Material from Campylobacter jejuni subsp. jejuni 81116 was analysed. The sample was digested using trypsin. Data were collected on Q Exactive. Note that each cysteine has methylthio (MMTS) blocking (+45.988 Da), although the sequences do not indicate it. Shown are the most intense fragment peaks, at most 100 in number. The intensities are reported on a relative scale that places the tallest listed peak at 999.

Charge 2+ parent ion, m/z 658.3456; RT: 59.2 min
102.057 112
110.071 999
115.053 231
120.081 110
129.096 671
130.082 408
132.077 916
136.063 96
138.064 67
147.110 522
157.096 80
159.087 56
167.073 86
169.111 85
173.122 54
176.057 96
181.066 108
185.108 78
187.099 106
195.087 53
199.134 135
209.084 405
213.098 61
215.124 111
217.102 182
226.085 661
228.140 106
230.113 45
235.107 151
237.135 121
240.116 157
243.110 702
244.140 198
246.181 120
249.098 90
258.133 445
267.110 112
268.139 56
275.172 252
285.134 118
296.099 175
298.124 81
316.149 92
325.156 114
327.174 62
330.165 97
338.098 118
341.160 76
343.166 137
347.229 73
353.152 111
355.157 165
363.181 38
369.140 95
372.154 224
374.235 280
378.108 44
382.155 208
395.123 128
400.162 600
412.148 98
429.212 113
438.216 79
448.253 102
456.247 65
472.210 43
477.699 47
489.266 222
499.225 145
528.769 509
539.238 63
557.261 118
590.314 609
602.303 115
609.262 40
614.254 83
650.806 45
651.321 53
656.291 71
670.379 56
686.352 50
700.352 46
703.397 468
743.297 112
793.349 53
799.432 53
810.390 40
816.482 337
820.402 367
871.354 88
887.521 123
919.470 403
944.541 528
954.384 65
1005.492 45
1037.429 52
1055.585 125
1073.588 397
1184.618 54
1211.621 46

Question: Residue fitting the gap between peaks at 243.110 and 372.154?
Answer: Here the gap is 129.044, a match for glutamate (E) with its residue mass of 129.043.

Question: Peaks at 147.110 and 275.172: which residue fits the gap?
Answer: Gap 128.062: glutamine (Q), residue mass 128.059.

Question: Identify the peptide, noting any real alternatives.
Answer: NQEGALITDVQK - 99%

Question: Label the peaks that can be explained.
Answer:
m/z 147.110: y1
m/z 226.085: b2-NH3
m/z 243.110: b2
m/z 275.172: y2
m/z 316.149: internal TDV
m/z 330.165: internal ITD
m/z 372.154: b3
m/z 374.235: y3
m/z 412.148: b4-NH3
m/z 489.266: y4
m/z 590.314: y5
m/z 703.397: y6
m/z 810.390: b8-NH3
m/z 816.482: y7
m/z 887.521: y8
m/z 944.541: y9
m/z 1055.585: y10-H2O
m/z 1073.588: y10
m/z 1184.618: y11-NH3

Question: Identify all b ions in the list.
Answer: b2 and b3.